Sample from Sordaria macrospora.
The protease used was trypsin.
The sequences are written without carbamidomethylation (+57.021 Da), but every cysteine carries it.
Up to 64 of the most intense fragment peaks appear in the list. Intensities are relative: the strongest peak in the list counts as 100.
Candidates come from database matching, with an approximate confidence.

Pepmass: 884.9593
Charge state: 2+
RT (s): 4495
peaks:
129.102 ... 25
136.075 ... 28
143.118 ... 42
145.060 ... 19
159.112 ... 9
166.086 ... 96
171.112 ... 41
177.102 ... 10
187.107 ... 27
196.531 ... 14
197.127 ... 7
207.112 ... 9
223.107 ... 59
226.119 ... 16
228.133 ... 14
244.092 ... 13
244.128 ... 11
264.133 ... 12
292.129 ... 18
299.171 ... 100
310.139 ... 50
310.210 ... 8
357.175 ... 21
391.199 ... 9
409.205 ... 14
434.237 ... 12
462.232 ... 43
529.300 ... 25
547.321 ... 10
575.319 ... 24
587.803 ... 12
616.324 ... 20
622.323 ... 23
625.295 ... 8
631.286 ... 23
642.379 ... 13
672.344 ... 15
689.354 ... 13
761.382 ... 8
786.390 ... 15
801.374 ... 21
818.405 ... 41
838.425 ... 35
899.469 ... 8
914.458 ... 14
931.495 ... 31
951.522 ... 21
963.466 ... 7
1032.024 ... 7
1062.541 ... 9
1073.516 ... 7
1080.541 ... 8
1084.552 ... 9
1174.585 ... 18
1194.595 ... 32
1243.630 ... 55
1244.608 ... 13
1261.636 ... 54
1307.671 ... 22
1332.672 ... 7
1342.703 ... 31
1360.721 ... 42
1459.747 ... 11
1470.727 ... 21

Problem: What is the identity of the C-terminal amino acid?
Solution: Phenylalanine (F)

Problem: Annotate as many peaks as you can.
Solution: 166.086 = y1, 223.107 = y2, 310.139 = y3, 409.205 = y4, 838.425 = y8, 951.522 = y9, 1080.541 = y10, 1194.595 = y11, 1307.671 = y12, 1470.727 = y13, 171.112 = b2, 299.171 = b3, 462.232 = b4, 575.319 = b5, 689.354 = b6, 818.405 = b7, 931.495 = b8, 587.803 = b10(2+), 1261.636 = b11, 1360.721 = b12, 292.129 = y3-18, 391.199 = y4-18, 1062.541 = y10-18, 672.344 = b6-17, 801.374 = b7-17, 914.458 = b8-17, 1243.630 = b11-18, 1244.608 = b11-17, 622.323 = b11-18(2+), 1342.703 = b12-18, 143.118 = a2, 434.237 = a4, 547.321 = a5, 145.060 = internal SG, 159.112 = internal SV-28, 187.107 = internal SV, 228.133 = internal VQ, 244.092 = internal NE, 244.128 = internal KD, 357.175 = internal LNE, 136.075 = immonium Y

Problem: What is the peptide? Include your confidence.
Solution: AVQYLNEIKDSVVSGF
Certainty: confident, 99%
Alternative assignments: none close

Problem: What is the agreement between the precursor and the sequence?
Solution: -0.2 ppm, based on a calculated m/z of 884.9594.

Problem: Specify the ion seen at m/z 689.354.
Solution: Identity of m/z 689.354: b6 - the first 6 residues (AVQYLN), charge 1+.

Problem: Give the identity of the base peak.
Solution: That's b3 at m/z 299.171, in other words the first 3 residues (AVQ), charge 1+.